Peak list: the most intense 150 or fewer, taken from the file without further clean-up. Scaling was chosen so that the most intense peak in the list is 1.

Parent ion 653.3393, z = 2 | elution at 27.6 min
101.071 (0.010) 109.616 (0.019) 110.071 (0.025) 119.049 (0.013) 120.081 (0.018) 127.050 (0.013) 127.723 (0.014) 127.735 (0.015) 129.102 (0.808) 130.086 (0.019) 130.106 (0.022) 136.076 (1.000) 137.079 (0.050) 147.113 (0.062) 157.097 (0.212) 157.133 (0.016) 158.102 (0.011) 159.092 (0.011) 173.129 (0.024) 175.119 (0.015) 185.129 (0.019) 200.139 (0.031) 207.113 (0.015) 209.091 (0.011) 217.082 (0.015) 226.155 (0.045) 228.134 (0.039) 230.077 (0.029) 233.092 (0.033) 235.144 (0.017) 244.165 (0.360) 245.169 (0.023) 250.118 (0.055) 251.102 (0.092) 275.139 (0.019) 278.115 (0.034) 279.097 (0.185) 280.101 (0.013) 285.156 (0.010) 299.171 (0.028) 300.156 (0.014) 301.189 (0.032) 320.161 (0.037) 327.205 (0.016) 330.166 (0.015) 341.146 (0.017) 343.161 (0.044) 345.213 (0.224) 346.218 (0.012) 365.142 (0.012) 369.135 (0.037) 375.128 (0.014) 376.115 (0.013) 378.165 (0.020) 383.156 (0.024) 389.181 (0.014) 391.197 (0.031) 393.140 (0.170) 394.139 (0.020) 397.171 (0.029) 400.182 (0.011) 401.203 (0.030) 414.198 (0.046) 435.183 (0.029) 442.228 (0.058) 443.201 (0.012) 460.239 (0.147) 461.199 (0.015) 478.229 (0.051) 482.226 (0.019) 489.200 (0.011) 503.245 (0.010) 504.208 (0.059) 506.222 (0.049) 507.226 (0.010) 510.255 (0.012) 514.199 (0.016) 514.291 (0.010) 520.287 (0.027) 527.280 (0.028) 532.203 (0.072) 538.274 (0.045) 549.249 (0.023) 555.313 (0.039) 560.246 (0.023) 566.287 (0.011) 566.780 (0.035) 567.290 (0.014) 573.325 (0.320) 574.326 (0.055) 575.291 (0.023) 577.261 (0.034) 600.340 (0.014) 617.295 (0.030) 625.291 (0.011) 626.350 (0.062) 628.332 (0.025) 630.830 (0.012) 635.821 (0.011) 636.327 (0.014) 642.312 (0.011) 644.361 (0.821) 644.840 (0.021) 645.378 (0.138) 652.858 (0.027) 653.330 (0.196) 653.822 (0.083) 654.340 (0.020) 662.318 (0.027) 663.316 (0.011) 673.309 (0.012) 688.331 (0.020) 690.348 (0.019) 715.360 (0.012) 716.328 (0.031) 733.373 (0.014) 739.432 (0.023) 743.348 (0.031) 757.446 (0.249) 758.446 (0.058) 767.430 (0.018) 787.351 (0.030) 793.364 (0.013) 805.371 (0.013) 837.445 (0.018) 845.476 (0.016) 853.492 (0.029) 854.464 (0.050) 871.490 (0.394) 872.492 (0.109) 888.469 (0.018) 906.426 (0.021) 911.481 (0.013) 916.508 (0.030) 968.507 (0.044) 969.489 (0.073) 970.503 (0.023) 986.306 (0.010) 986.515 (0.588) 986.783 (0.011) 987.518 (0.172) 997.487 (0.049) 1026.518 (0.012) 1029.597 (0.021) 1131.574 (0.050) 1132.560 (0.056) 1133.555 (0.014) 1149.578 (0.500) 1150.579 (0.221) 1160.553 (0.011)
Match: GVYDNLALDTPK
Conf.: confident, 99%
Other candidates: none
Modifications: none; Mass error: +2.2 ppm; Cleavages seen: 10 of 11; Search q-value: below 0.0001; Protein: Pyruvate flavodoxin/ferredoxin oxidoreductase domain protein (Amuc_0799, B2UQ98); Position in protein: 390-401; Protein's organism: Akkermansia muciniphila; Measured neutral mass: 1304.664 Da; Order not shown by the fragments: G1-V2
Fragment assignments:
- y1, 147.113
- y2, 244.165
- y3, 345.213
- y4, 460.239
- y5, 573.325
- y6, 644.361
- y7, 757.446
- y8, 871.490
- y9, 986.515
- y10, 1149.578
- y10++, 575.291
- b2, 157.097
- b3, 320.161
- b4, 435.183
- b6, 662.318
- y1-NH3, 130.086
- y2-H2O, 226.155
- y3-H2O, 327.205
- y4-H2O, 442.228
- y5-H2O, 555.313
- y6-H2O, 626.350
- y7-H2O, 739.432
- y8-NH3, 854.464
- y9-H2O, 968.507
- y9-NH3, 969.489
- y10-H2O, 1131.574
- y10-NH3, 1132.560
- y10-H2O++, 566.287
- y10-NH3++, 566.780
- b5-NH3, 532.203
- b7-NH3, 716.328
- a2, 129.102
- internal-LA-CO, 157.133
- internal-LA, 185.129
- internal-NL-CO, 200.139
- internal-DT, 217.082
- internal-NL, 228.134
- internal-DN, 230.077
- internal-YD-CO, 251.102
- internal-YD, 279.097
- internal-NLA, 299.171
- internal-ALD, 300.156
- internal-LDT, 330.166
- internal-DNL, 343.161
- internal-VYD, 378.165
- internal-YDN, 393.140
- internal-ALDT, 401.203
- internal-DNLA, 414.198
- internal-YDNL, 506.222
- immonium Y, 136.076
- a2 isotope, 130.106
- immonium Y isotope, 137.079
- b2 isotope, 158.102
- y2 isotope, 245.169
- internal-YD isotope, 280.101
- y3 isotope, 346.218
- internal-YDNL isotope, 507.226
- y5 isotope, 574.326
- b6 isotope, 663.316
- y7 isotope, 758.446
- y8 isotope, 872.492
- y9 isotope, 987.518
- y10-NH3 isotope, 1133.555
- y10 isotope, 1150.579

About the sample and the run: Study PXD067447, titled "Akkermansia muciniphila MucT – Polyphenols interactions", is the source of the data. Organism: Akkermansia muciniphila ATCC BAA-835. Recorded for this sample: strain: MucT (ATCC BAA-835); material: cells; medium: basal medium; treatment: vehicle control; time: 12 h. Cleavage enzyme: trypsin. These are HCD spectra acquired on Orbitrap Exploris 480.